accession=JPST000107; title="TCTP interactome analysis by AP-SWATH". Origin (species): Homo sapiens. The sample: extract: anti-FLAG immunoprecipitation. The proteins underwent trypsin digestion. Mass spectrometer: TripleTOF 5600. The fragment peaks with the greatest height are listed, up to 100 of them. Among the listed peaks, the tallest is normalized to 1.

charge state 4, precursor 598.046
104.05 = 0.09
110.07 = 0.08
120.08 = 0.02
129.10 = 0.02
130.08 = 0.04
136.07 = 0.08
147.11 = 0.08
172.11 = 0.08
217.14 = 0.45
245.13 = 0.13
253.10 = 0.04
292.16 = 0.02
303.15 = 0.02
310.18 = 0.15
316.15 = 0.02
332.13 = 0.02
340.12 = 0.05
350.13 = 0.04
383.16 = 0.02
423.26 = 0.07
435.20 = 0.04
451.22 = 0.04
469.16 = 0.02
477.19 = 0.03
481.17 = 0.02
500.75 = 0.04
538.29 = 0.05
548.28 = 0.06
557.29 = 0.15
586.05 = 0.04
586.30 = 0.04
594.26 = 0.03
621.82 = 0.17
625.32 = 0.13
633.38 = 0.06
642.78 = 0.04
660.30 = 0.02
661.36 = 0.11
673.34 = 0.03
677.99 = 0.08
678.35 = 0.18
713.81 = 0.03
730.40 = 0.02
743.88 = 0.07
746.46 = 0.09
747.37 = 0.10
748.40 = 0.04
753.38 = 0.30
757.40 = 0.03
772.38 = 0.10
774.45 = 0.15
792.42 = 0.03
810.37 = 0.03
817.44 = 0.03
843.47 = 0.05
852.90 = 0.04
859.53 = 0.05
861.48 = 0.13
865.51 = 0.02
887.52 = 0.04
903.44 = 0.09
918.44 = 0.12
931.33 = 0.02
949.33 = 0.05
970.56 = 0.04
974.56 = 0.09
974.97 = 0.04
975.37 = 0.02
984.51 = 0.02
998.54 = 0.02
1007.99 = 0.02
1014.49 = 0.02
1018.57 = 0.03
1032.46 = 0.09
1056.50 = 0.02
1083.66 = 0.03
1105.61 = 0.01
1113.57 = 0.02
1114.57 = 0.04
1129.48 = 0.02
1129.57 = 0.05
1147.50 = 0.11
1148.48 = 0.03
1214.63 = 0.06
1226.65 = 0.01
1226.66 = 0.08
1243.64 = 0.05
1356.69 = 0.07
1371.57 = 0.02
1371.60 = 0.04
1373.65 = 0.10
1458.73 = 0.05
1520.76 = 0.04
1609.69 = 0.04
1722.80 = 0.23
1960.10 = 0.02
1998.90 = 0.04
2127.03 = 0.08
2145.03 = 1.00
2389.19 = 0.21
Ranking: {"MIIYRDLISHDEMFSDIYK": 0.99}
Elemental formula: C108H165N25O32S2
Monoisotopic mass: 2388.1494 Da
Explained intensity: 48%
Bond coverage: 14 of 18
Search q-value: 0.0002
From protein: Translationally-controlled tumor protein (TPT1, P13693)
Position in protein: 1-19
Observed mass: 2388.155 Da
Explained peaks:
310.18	y2
423.26	y3
538.29	y4
625.32	y5
772.38	y6
903.44	y7
1032.46	y8
1147.50	y9
642.78	y10(2+)
1371.60	y11
677.99	y16(3+)
2145.03	y17
1129.57	y18(2+)
753.38	y18(3+)
245.13	b2
792.42	b6
1018.57	b8
1105.61	b9
743.88	b12(2+)
129.10	y1-H2O
1129.48	y9-H2O
2127.03	y17-H2O
217.14	a2
332.13	FSD-H2O internal
350.13	FSD internal
548.28	IYRD internal
104.05	Imm-M
110.07	Imm-H
120.08	Imm-F
136.07	Imm-Y